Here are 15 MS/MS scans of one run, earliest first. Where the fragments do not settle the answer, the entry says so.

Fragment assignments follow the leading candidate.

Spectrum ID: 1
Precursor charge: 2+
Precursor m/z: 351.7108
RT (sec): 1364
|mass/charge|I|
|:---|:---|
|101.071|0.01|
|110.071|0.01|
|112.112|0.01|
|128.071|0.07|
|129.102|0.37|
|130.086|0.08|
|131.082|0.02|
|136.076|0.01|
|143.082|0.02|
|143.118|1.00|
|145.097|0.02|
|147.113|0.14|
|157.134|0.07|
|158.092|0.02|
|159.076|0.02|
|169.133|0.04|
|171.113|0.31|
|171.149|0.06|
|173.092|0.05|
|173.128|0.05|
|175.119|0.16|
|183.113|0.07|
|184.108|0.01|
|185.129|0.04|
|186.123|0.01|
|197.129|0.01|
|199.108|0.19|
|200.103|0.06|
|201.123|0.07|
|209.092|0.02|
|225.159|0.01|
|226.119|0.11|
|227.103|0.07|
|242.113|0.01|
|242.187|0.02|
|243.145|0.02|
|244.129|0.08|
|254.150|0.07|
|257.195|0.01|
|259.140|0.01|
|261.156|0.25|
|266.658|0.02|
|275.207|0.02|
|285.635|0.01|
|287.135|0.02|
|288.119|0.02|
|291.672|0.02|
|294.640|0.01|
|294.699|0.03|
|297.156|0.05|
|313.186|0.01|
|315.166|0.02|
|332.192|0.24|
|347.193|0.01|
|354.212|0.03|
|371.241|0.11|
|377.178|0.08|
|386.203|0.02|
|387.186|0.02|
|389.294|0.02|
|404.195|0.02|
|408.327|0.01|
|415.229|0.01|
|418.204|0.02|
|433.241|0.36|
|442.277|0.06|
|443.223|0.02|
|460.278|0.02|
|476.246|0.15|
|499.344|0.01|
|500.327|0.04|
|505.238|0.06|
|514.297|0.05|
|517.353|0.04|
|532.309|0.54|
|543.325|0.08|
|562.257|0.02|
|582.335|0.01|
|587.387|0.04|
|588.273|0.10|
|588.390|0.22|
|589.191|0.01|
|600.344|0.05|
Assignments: y1 +K (147.113); y2 +N (261.156); y3 +A (332.192); y4 +T (433.241); y5 +V (532.309); y5²⁺ (266.658); b2 +AV (171.113); y1-H2O (129.102); y1-NH3 (130.086); y2-H2O (243.145); y2-NH3 (244.129); y3-NH3 (315.166); y4-H2O (415.229); y5-H2O (514.297); a2 (143.118); a3 (242.187); int. TA-CO (145.097); int. TA (173.092); int. VT-CO (173.128); int. VT-H2O (183.113); int. VT (201.123); int. TAN (287.135); int. VTAN (386.203)
Candidates, best first:
- AVVTANK (strong, 85%)
Error: -0.2 ppm | Explained intensity: 59% | Source protein: Homoserine dehydrogenase (NAMH_0468, B9L8C8) | Measured neutral mass: 701.407 Da

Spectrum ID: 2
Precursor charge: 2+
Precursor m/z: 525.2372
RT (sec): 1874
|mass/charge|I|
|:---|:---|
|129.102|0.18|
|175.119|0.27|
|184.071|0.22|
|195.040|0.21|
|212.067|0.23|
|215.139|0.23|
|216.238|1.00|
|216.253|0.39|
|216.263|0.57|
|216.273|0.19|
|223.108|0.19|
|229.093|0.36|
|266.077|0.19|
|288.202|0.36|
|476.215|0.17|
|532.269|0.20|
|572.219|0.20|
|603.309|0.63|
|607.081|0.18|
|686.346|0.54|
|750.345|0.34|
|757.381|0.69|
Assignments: y1 +R (175.119); y2 +I (288.202); y4 +DE (532.269); y5 +A (603.309); y6 +M[Oxidation] (750.345); b2 +NN (229.093); y6-CH4SO (686.346); y7-CH4SO (757.381); b2-NH3 (212.067)
Candidates, best first:
- NNAM[Oxidation]ADEIR (very strong, 98%)
Error: -0.9 ppm | Explained intensity: 48% | Source protein: Hydrogenase accessory protein HypB (hypB, B9L932) | Measured neutral mass: 1048.460 Da

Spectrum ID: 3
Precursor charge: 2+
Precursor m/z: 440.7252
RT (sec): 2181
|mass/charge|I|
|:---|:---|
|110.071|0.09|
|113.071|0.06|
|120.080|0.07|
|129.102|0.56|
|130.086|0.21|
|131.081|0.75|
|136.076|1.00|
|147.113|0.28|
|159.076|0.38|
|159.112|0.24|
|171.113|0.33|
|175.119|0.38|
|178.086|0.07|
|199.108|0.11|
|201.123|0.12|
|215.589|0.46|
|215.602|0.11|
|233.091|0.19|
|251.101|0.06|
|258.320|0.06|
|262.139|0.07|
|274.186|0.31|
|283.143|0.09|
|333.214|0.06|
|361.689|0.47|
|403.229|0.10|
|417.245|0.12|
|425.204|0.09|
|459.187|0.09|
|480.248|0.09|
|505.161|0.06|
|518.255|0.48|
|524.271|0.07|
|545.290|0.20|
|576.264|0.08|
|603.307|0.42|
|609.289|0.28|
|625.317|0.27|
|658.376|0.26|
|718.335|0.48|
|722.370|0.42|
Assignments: y1 +K (147.113); y2 +D (262.139); y3 +Y (425.204); y4 +V (524.271); y5 +T (625.317); y6 +P (722.370); y6²⁺ (361.689); b2 +GT (159.076); y1-H2O (129.102); y1-NH3 (130.086); a2 (131.081); int. PTVYD (576.264); Y immonium (136.076)
Candidates, best first:
- GTPTVYDK (strong, 95%)
Error: +2.3 ppm | Explained intensity: 46% | Source protein: Thiol:disulfide interchange protein (NAMH_0053, B9L787) | Measured neutral mass: 879.436 Da

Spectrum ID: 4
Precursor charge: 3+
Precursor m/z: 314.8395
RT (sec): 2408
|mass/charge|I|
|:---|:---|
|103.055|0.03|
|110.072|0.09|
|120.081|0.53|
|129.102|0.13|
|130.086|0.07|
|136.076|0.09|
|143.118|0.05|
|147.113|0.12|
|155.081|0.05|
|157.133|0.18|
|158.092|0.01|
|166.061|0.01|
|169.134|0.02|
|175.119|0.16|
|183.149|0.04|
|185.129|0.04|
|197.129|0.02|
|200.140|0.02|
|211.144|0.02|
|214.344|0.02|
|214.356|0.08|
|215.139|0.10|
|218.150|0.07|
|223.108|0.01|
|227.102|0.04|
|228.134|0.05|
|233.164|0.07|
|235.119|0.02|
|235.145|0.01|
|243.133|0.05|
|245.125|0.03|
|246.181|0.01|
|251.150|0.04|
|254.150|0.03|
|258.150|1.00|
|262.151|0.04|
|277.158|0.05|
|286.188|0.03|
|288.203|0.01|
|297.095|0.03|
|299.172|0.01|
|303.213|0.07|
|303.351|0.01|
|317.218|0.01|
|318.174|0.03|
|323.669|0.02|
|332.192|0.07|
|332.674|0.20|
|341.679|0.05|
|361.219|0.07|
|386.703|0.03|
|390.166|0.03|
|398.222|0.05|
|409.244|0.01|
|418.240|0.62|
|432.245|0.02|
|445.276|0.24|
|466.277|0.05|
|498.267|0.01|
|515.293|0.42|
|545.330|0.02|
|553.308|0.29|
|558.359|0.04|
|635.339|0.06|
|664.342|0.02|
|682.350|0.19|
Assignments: y1 +R (175.119); y2 +K (303.213); y3 +Y (466.277); y4 +S (553.308); y4²⁺ (277.158); y5 +E (682.350); y5²⁺ (341.679); y6²⁺ +I (398.222); y1-NH3 (158.092); y2-NH3 (286.188); y5-H2O (664.342); y5-H2O²⁺ (332.674); a2 (233.164); F immonium (120.081); Y immonium (136.076)
Candidates, best first:
- FIESYKR (very strong, 99%)
Error: -0.4 ppm | Explained intensity: 30% | Source protein: Argininosuccinate lyase (argH, B9L9W6) | Measured neutral mass: 941.497 Da

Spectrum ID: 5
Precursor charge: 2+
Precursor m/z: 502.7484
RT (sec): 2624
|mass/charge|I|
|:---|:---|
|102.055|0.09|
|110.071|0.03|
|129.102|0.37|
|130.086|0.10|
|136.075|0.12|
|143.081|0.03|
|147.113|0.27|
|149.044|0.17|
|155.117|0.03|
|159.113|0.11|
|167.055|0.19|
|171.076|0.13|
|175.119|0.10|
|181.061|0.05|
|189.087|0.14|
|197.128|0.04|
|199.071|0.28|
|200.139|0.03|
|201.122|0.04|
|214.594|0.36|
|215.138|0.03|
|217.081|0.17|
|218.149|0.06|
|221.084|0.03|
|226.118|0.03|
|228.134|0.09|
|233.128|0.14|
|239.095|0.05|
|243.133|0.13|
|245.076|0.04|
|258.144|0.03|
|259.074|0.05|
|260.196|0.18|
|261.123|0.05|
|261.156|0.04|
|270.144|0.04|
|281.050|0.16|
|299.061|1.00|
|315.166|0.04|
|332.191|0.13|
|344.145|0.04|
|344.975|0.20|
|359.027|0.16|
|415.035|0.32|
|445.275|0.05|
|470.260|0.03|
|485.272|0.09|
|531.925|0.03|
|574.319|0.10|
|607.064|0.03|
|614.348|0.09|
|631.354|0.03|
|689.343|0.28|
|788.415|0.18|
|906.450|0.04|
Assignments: none made
Candidates, best first: unassigned
Measured neutral mass: 1003.482 Da

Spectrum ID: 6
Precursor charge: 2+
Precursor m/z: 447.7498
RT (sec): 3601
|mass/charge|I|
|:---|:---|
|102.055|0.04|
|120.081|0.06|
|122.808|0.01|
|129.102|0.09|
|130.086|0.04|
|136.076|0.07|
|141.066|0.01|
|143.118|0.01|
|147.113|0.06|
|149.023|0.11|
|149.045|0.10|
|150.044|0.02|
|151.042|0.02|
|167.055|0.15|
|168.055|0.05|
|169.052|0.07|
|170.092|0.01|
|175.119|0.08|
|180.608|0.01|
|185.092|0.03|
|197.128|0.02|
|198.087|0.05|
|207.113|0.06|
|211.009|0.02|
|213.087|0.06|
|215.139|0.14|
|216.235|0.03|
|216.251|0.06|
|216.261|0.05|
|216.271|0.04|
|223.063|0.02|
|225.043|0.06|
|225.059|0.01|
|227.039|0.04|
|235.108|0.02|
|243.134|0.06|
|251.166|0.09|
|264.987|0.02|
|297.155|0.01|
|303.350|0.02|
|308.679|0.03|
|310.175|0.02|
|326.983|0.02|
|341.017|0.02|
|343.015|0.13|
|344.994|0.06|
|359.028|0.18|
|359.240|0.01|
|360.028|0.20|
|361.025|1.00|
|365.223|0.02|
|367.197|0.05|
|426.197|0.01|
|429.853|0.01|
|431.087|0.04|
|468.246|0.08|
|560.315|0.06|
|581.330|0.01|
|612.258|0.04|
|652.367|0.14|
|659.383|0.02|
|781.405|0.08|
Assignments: y1 +K (147.113); y2 +Y (310.175); y3 +G (367.197); y4 +T (468.246); y5 +L (581.330); y6 +A (652.367); y7 +E (781.405); b2 +LE (243.134); y1-H2O (129.102); y1-NH3 (130.086); a2 (215.139); E immonium (102.055); Y immonium (136.076)
Candidates, best first:
- LEALTGYK (very strong, 99%)
Error: -0.9 ppm | Explained intensity: 22% | Source protein: Flagellar motor switch protein FliG (fliG, B9LA39) | Measured neutral mass: 893.485 Da

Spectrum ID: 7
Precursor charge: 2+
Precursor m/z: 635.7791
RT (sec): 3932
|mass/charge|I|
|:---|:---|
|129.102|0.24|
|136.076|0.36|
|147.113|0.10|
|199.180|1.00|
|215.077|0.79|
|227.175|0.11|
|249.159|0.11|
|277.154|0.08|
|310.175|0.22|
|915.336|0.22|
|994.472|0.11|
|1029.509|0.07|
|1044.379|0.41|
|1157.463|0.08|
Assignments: y1 +K (147.113); y2 +Y (310.175); y7 (915.336); y8 +E (1044.379); y9 +L (1157.463); b2 +LL (227.175); y1-H2O (129.102); a2 (199.180); Y immonium (136.076)
Candidates, best first:
- LLEDDEDMYK (very strong, 98%)
Error: +0.1 ppm | Explained intensity: 70% | Source protein: Ferrous iron transport protein B (feoB, B9L867) | Measured neutral mass: 1269.544 Da

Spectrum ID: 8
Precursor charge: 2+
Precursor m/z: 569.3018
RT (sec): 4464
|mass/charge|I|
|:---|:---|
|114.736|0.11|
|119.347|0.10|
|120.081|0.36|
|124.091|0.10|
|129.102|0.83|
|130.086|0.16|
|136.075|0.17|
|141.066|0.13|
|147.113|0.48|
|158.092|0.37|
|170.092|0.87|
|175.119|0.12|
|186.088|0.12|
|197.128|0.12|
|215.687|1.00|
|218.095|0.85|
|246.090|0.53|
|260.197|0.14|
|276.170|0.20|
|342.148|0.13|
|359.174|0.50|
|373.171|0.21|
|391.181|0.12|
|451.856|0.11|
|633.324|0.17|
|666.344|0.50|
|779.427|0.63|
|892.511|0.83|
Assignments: y1 +K (147.113); y3 +ED (391.181); y5 +FK (666.344); y6 +I (779.427); y7 +L (892.511); b2 +NM (246.090); b3 +L (359.174); y1-H2O (129.102); y1-NH3 (130.086); y3-H2O (373.171); b3-NH3 (342.148); a2 (218.095); int. FK (276.170); F immonium (120.081)
Candidates, best first:
- NMLIFKEDK (strong, 95%)
Error: -0.8 ppm | Explained intensity: 64% | Source protein: Acetolactate synthase (ilvB, B9L9A4) | Measured neutral mass: 1136.589 Da

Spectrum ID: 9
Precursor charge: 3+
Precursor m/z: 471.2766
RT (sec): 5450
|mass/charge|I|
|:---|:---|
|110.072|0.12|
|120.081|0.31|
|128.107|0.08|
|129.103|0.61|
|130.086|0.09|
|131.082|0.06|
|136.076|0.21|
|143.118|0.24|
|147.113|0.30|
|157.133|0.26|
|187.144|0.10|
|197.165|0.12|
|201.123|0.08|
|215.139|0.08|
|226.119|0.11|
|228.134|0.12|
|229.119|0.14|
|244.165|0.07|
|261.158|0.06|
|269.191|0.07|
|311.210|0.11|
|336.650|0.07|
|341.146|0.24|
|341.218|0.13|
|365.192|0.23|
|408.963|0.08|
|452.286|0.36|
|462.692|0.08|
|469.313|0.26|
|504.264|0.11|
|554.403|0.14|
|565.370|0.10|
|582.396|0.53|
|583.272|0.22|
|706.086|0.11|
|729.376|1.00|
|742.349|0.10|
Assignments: y1 +K (147.113); y4 +DLE (504.264); y6 +PQ (729.376); y6²⁺ (365.192); b4 (469.313); b5 +I (582.396); y1-H2O (129.103); y1-NH3 (130.086); b4-NH3 (452.286); b5-NH3 (565.370); a5 (554.403); int. IT-CO (187.144); int. DL-CO (201.123); int. IT (215.139); int. PQ (226.119); int. IN (228.134); int. DL (229.119); int. PQD (341.146); int. IIN (341.218); int. PQDLE (583.272)
Candidates, best first:
- KIINITPQDLEK (strong, 90%)
Error: -0.2 ppm | Explained intensity: 70% | Source protein: CvpA family protein (cvpA, B9L9J1) | Measured neutral mass: 1410.808 Da

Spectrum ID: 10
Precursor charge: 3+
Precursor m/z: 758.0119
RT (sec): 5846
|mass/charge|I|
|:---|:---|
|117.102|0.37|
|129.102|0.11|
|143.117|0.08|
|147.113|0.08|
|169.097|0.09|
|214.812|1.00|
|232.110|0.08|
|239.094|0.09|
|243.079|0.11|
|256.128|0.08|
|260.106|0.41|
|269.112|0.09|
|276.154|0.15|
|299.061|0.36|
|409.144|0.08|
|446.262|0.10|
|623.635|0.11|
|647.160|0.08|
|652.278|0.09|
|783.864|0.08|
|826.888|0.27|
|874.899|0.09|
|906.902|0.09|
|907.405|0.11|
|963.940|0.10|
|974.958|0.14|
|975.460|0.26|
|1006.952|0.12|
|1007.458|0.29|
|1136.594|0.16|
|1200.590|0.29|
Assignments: y1 +K (147.113); y2 +E (276.154); y4 +AV (446.262); y10 (1200.590); y14²⁺ (826.888); y15²⁺ +C[Carbamidomethyl] (906.902); y17²⁺ +SL (1006.952); b2 +VC[Carbamidomethyl] (260.106); y1-H2O (129.102); y10-CH4SO (1136.594); y15-CH4SO²⁺ (874.899); y17-CH4SO²⁺ (974.958); a2 (232.110); y15²⁺ iso1 (907.405); y17-CH4SO²⁺ iso1 (975.460)
Candidates, best first:
- VC[Carbamidomethyl]SLC[Carbamidomethyl]SNNHPFTYVM[Oxidation]AVEK (strong, 90%)
Error: +0.7 ppm | Explained intensity: 44% | Source protein: Carbon monoxide-induced hydrogenase, large subunit (NAMH_1057, B9L9Z8) | Measured neutral mass: 2271.014 Da

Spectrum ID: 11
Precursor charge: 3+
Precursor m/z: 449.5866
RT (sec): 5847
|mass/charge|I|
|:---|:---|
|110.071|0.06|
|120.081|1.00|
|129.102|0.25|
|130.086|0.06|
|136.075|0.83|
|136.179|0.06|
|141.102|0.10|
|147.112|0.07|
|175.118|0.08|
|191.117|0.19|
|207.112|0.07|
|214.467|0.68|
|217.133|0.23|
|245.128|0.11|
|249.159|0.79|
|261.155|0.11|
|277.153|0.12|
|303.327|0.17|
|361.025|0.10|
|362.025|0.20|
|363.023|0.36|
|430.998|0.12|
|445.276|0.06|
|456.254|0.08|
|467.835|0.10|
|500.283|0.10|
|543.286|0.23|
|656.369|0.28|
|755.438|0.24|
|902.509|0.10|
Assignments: y1 +K (147.112); y4 +HAT (456.254); y5 +S (543.286); y6 +I (656.369); y7 +V (755.438); y8 +F (902.509); y9²⁺ +P (500.283); b2 +YI (277.153); y1-H2O (129.102); y1-NH3 (130.086); a2 (249.159); int. PF-CO (217.133); int. PF (245.128); H immonium (110.071); F immonium (120.081); Y immonium (136.075)
Candidates, best first:
- YIAPFVISHATK (very strong, 99%)
Error: -1.1 ppm | Explained intensity: 65% | Source protein: Sodium/hydrogen exchanger family protein (NAMH_1587, B9L6I6) | Measured neutral mass: 1345.738 Da

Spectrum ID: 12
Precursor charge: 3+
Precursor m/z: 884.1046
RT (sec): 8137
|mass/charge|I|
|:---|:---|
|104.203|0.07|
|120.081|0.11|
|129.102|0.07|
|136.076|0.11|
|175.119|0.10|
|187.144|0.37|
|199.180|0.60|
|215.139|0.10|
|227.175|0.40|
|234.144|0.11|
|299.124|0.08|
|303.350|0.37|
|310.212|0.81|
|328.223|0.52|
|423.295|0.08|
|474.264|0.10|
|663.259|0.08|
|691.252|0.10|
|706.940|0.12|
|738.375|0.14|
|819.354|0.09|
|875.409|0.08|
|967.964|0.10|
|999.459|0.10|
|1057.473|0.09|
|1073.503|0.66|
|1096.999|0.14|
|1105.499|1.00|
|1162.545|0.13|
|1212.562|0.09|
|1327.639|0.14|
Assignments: y1 +R (175.119); y4 +ALD (474.264); y6 +TY (738.375); y16²⁺ (999.459); y18²⁺ +PD (1105.499); y20²⁺ +TL (1212.562); b2 +II (227.175); b3 +T (328.223); y18-CH4SO²⁺ (1073.503); b3-H2O (310.212); b4-H2O (423.295); a2 (199.180); int. IT-CO (187.144); int. IT (215.139); int. PDGEEY (691.252); Y immonium (136.076)
Candidates, best first:
- IITLPDGEEYKTM[Oxidation]EYITYALDR (strong, 90%)
Error: +1.4 ppm | Explained intensity: 75% | Source protein: 3-dehydroquinate synthase (aroB, B9L8D9) | Measured neutral mass: 2649.292 Da

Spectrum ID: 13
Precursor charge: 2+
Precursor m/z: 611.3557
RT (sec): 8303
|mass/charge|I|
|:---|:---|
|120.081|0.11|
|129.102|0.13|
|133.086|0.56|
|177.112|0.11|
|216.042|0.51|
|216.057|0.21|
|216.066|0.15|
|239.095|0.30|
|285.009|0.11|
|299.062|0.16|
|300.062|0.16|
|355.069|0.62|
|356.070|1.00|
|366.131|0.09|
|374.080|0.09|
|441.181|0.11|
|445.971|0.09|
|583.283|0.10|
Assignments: none made
Candidates, best first: no peptide assigned
Measured neutral mass: 1220.697 Da

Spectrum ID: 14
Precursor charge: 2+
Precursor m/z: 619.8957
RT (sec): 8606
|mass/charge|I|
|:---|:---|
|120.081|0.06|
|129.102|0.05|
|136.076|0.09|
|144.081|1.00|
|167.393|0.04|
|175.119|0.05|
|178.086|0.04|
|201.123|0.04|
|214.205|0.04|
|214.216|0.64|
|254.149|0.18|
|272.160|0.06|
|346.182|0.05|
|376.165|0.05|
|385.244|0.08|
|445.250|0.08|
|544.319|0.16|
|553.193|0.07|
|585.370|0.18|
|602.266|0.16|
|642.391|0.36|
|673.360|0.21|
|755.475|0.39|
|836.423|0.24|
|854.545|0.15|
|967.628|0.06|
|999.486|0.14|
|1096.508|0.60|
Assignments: y1 +R (175.119); y5 (585.370); y6 +G (642.391); y7 +L (755.475); y8 +V (854.545); y9 +L (967.628); b3 +ASI (272.160); b4 +L (385.244); b3-H2O (254.149)
Candidates, best first:
- ASILVLGPLLSR (very strong, 99%)
Error: +0.8 ppm | Explained intensity: 29% | Source protein: UDP-N-acetylglucosamine 1-carboxyvinyltransferase (murA, B9L9J9) | Measured neutral mass: 1237.777 Da

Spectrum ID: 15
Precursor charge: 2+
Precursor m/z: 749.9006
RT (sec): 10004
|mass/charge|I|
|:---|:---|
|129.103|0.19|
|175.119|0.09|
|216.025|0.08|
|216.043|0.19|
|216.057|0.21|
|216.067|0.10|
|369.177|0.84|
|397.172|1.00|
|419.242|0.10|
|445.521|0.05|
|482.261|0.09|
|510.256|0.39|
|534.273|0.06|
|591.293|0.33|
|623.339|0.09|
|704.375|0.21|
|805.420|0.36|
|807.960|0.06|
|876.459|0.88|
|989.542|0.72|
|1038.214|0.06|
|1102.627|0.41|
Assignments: none made
Candidates, best first: unknown
Measured neutral mass: 1497.787 Da

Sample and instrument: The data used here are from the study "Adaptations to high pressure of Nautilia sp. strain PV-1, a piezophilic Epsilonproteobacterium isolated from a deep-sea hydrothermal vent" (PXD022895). The biological material was derived from Nautilia sp. PV-1. Sample conditions: strain: PV-1; material: cells; genome: NZ_CP026530. For digestion, trypsin was used. Instrument of acquisition: Q Exactive HF.